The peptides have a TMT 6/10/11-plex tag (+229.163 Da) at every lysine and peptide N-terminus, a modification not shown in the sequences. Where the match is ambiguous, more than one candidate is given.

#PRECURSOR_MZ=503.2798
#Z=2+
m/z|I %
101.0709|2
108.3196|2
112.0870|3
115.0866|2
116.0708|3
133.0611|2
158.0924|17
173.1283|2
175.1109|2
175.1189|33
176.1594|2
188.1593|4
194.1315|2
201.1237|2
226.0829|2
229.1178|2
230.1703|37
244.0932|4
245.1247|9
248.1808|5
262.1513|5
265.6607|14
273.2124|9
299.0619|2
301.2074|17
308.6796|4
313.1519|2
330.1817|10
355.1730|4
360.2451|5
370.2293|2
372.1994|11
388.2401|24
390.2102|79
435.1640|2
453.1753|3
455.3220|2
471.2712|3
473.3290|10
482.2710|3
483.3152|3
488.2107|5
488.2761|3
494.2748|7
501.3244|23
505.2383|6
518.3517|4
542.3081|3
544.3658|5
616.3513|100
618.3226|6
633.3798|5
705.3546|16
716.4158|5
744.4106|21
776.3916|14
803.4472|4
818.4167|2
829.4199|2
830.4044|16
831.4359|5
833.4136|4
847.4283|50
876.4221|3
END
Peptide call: ASIDQSR (confidence 0.99)
Mods: only the fixed ones
Elemental formula: C38[13C]4H73N12[15N]O15
Theoretical neutral mass: 1004.5454 Da
Explained intensity: 72%
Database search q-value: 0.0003
Protein match: Prostaglandin G/H synthase 2 (PTGS2, A0A8C0LV05)
Organism: Canis lupus
Peak assignments: 616.3513 (b4), 390.2102 (y3), 230.1703 (whole tag), 175.1189 (y1), 388.2401 (b2), 501.3244 (b3), 744.4106 (b5), 158.0924 (y1-NH3), 301.2074 (b1), 705.3546 (y6), 372.1994 (y3-H2O), 473.3290 (a3), 245.1247 (y2-NH3), 273.2124 (a1), 494.2748 (parent-H2O 2+), 618.3226 (y5), 505.2383 (y4), 831.4359 (b6), 360.2451 (a2), 262.1513 (y2), 488.2107 (y4-NH3), 716.4158 (a5), 244.0932 (internal DQ), 803.4472 (a6), 112.0870 (Imm-R-NH3), 483.3152 (b3-H2O), 201.1237 (internal SI), 229.1178 (internal ID), 370.2293 (b2-H2O), 101.0709 (Imm-Q), 173.1283 (internal SI-CO)

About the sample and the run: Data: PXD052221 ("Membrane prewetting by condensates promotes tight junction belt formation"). Organism(s): Canis lupus familiaris. Sample conditions: strain: MDCK-II. Proteins were subjected to digestion with trypsin. Acquired on Orbitrap Fusion Lumos.